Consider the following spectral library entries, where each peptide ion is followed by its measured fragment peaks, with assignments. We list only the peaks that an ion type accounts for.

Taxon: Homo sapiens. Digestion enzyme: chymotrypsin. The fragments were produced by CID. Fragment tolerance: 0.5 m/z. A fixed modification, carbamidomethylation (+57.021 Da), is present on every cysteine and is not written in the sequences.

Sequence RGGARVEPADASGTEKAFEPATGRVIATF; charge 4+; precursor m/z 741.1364
363.85   141 <b7^2>
505.56   601 <b10^2>
516.98   88 <y10^2>
541.03   91 <b11^2>
552.26   271 <b17^3>
584.49   132 <b12^2>
612.98   95 <b13^2>
644.18   470 <b19^3>
654.51   110 <b14-H2O^2>
663.57   168 <b14^2>
700.21   484 <b21^3>
728.02   828 <b15^2>
763.43   93 <y7>
791.95   149 <b16^2>
838.04   93 <b25^3>
864.47   80 <y8>
875.62   151 <b26^3>
899.52   415 <b27^3>
900.83   75 <b18^2>
965.75   253 <b19^2>
976.98   84 <y19^2>
1032.59   1000 <y10>
1033.58   537 <y10 isotope>
1118.76   115 <y22^2>
1161.62   126 <y11>
1162.59   79 <y11 isotope>
1308.68   111 <y12>
1309.69   71 <y12 isotope>
Certainty: confident, 99%